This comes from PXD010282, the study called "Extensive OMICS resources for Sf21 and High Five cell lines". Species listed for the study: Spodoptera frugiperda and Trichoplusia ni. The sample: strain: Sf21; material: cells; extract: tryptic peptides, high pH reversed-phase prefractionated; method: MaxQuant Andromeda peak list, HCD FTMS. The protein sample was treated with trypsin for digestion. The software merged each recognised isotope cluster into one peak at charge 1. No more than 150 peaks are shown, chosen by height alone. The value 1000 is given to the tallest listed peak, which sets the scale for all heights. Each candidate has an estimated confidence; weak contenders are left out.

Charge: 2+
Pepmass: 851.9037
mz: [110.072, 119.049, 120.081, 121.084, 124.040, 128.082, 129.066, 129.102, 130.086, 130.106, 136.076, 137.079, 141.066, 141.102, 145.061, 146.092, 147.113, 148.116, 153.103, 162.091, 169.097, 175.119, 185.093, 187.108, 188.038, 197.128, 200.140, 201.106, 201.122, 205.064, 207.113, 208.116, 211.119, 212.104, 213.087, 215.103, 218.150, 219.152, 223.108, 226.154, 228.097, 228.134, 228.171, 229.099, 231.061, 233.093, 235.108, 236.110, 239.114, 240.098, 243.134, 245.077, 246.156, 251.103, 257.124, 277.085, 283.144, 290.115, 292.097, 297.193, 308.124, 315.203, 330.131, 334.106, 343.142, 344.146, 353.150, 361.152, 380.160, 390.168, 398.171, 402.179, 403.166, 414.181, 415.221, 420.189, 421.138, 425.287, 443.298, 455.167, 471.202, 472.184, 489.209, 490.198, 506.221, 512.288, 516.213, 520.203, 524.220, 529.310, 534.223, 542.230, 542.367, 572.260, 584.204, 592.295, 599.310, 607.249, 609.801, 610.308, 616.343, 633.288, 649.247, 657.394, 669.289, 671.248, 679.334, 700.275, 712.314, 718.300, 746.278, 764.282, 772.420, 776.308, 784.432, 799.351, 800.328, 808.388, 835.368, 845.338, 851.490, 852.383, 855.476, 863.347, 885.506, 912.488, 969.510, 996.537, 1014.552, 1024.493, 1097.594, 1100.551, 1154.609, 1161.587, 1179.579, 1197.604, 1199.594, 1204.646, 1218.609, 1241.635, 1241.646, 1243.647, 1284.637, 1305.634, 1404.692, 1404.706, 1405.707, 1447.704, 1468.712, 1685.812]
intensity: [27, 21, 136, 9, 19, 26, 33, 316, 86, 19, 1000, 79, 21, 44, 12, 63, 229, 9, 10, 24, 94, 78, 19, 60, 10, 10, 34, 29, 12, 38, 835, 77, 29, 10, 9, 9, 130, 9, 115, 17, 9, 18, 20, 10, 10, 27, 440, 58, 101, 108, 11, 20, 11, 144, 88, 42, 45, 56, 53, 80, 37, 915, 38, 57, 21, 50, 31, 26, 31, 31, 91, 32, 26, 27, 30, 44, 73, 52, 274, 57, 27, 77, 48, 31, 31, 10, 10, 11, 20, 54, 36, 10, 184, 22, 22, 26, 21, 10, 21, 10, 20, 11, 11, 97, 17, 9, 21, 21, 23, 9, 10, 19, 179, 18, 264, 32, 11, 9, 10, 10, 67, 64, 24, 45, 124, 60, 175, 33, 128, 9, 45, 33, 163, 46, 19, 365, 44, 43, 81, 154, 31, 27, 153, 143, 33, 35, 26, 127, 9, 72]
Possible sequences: {"SFYSGM(ox)EIDDVKPAK": 0.99}
Theoretical neutral mass: 1701.7920 Da | Matched intensity: 68% | Observed mass: 1701.793 Da | Stretches of unproven order: none
Peak labels:
Imm-F	120.081
Imm-F 13C	121.084
y(1)-18	129.102
y(1)-17	130.086
y(1)-18 13C	130.106
Imm-Y	136.076
Imm-Y 13C	137.079
PA-28 internal	141.102
SG internal	145.061
y(1)	147.113
y(1) 13C	148.116
PA internal	169.097
DV-28 internal	187.108
y(2)-18	200.140
y(2)-17	201.122
GM(ox) internal	205.064
a(2)	207.113
a(2) 13C	208.116
DV internal	215.103
y(2)	218.150
y(2) 13C	219.152
YS-28 internal	223.108
KP internal	226.154
VK internal	228.171
DD internal	231.061
YS-18 internal	233.093
b(2)	235.108
b(2) 13C	236.110
EI internal	243.134
YS internal	251.103
M(ox)E internal	277.085
YSG-18 internal	290.115
SGM(ox) internal	292.097
y(3)-18	297.193
YSG internal	308.124
y(3)	315.203
DDV internal	330.131
GM(ox)E internal	334.106
IDD internal	344.146
b(3)-18	380.160
M(ox)EI internal	390.168
b(3)	398.171
SGM(ox)E internal	421.138
y(4)-18	425.287
y(4)	443.298
b(5)-18	524.220
b(5)	542.230
y(5)	542.367
y(11)(2+)	609.801
y(11)(2+) 13C	610.308
y(6)	657.394
b(6)-18	671.248
y(7)	772.420
y(14)(2+)	808.388
y(8)	885.506
y(9)-18	996.537
y(9)	1014.552
y(11)-64	1154.609
y(10)	1161.587
y(11)	1218.609
y(12)-64	1241.635
y(12)	1305.634
y(13)-64	1404.706
y(13)-64 13C	1405.707
y(13)	1468.712